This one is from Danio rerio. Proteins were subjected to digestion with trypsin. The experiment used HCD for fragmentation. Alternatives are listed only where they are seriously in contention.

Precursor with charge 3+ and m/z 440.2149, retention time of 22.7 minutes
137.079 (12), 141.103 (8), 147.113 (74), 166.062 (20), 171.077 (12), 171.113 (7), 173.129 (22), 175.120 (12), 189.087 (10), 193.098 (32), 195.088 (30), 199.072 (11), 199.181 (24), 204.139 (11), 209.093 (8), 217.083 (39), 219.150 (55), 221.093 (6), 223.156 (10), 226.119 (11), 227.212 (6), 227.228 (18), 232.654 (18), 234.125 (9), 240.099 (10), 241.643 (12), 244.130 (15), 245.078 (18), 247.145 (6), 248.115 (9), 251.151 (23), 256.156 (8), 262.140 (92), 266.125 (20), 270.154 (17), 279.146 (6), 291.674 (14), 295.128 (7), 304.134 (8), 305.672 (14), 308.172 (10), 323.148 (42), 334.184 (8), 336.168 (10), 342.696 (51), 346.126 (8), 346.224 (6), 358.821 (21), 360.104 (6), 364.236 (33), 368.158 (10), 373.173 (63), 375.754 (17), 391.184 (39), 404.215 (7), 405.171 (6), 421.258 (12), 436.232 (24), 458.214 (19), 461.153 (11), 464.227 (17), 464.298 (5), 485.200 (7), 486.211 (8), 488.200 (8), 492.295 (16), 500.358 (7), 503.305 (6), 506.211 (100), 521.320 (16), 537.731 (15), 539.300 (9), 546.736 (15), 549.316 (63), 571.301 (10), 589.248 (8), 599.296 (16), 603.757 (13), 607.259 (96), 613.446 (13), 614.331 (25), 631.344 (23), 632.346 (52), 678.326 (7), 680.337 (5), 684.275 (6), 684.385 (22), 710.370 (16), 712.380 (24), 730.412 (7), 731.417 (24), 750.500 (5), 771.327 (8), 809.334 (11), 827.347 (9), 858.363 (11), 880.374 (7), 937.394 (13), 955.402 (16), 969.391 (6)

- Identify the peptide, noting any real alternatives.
  IIHGAGYTDEDK
Certainty: 99%
Next best: none found

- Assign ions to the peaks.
  y1 147.113 | int TD-CO 189.087 | int GY-CO 193.098 | int HG 195.088 | int TD-H2O 199.072 | a2 199.181 | int TD 217.083 | int GY 221.093 | int IH-CO 223.156 | y2-H2O 244.130 | int DE 245.078 | int IH 251.151 | y2 262.140 | int HGA 266.125 | y5-H2O++ 295.128 | y5++ 304.134 | int IHG 308.172 | int HGAG 323.148 | int TDE 346.126 | b3-H2O 346.224 | int DED 360.104 | b3 364.236 | y3-H2O 373.173 | y3 391.184 | y7-H2O++ 405.171 | b4 421.258 | int TDED 461.153 | a5 464.298 | y4-H2O 488.200 | b5 492.295 | y4 506.211 | a6 521.320 | y10-H2O++ 537.731 | y10++ 546.736 | b6 549.316 | y5-H2O 589.248 | y5 607.259 | a7 684.385 | b7 712.380 | y7-H2O 809.334 | y7 827.347 | y8-H2O 880.374 | y9-H2O 937.394 | y9 955.402